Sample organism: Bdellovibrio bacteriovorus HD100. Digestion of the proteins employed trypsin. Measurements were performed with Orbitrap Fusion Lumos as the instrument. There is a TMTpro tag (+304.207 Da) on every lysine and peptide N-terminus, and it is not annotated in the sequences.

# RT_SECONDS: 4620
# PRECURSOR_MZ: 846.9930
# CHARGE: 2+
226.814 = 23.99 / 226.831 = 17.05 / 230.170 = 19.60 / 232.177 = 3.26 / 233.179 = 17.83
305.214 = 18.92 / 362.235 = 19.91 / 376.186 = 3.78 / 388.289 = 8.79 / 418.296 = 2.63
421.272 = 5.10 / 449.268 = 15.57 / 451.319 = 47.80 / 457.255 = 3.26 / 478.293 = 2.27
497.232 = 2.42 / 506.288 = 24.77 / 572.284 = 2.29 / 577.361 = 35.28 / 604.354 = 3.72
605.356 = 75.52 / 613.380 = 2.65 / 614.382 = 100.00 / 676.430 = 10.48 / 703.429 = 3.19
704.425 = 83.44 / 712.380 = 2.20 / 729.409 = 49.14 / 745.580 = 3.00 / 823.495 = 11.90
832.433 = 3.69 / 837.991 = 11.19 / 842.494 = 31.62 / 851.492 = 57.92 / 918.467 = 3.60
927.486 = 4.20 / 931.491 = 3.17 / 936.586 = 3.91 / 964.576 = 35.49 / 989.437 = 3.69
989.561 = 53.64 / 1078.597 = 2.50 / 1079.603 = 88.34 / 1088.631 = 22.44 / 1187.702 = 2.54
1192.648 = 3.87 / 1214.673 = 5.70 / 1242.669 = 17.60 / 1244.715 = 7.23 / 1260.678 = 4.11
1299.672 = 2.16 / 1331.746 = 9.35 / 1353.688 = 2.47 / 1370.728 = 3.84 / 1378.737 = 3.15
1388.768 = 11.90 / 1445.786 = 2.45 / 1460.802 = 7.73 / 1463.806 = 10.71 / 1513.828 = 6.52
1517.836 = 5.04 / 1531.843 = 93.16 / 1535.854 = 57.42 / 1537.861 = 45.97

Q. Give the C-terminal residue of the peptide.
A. Lysine, i.e. K.

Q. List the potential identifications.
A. GSGVVFLDYK
Certainty: 99%

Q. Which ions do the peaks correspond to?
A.
y2 614.382
b8 1079.603
b5 704.425
b4 605.356
b6 851.492
y5 989.561
y3 729.409
y1 451.319
b7 964.576
a4 577.361
y4 842.494
b3 506.288
y6 1088.631
b1 362.235
whole tag 305.214
b9 1242.669
b2 449.268
a6 823.495
precursor-H2O++ 837.991
a5 676.430
y9 1331.746
y8 1244.715
a9 1214.673
a2 421.272
a7 936.586
internal FLD 376.186
y7 1187.702
a3 478.293
y3-NH3 712.380

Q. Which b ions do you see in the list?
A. b1, b2, b3, b4, b5, b6, b7, b8 and b9.

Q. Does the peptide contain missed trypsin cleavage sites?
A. No site was missed.

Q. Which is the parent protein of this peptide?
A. ABC-type transport system involved in gliding motility (gldG, Q6MP41), residues 176 to 185.